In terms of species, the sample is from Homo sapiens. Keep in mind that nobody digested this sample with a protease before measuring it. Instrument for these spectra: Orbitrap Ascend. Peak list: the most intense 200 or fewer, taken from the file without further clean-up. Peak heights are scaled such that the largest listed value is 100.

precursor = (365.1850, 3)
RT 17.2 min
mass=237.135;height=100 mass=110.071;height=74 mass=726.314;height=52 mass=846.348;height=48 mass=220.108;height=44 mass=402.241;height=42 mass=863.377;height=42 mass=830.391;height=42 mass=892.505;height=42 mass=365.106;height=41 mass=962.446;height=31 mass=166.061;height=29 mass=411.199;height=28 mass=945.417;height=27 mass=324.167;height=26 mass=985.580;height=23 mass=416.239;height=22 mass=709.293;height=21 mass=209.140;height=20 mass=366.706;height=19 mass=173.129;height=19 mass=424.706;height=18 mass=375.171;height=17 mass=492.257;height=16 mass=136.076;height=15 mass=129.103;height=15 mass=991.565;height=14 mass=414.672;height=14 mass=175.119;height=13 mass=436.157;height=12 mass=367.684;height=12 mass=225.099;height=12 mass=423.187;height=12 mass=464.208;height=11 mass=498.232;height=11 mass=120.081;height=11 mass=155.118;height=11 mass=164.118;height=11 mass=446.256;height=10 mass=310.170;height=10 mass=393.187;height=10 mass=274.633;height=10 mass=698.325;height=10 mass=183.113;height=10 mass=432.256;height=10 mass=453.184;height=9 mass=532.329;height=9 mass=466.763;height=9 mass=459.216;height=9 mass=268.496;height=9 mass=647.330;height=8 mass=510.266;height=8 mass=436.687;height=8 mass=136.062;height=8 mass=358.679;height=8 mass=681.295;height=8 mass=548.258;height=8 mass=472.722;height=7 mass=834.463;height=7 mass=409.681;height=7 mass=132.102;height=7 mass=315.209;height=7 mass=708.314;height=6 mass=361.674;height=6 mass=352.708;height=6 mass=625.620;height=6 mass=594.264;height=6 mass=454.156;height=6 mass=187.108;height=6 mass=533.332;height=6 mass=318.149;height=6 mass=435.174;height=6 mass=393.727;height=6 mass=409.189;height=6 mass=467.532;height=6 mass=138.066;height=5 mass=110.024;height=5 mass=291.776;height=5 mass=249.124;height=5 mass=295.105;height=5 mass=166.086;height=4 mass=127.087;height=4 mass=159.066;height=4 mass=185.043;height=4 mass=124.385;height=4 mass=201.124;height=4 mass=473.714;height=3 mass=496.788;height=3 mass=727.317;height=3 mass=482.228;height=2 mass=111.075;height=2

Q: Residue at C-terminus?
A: L/I = leucine or isoleucine.

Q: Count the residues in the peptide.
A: The peptide has 10 residues.

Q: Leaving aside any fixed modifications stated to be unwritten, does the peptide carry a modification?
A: Modifications to report: none.

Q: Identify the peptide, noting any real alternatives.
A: VHSSVHSNNL
Conf.: almost certain

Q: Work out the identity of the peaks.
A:
* 110.071 = imm. H
* 111.075 = imm. H M+1
* 132.102 = y1
* 209.140 = a2
* 237.135 = b2
* 324.167 = b3
* 358.679 = b7-H2O++
* 367.684 = b7++
* 393.187 = b4-H2O
* 411.199 = b4
* 424.706 = b8++
* 453.184 = HSNN internal
* 472.722 = b9-H2O++
* 492.257 = b5-H2O
* 510.266 = b5
* 647.330 = b6
* 830.391 = b8-H2O
* 945.417 = b9-NH3
* 962.446 = b9

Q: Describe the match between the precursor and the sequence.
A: The calculated m/z equals 365.1843; accordingly, the error equals +1.8 ppm.

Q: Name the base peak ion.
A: The ion b2 gives the peak at m/z 237.135; it corresponds to the first 2 residues (VH), charge 1+.

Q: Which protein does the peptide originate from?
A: Transport and Golgi organization protein 1 homolog (MIA3, Q5JRA6), residues 495 to 504.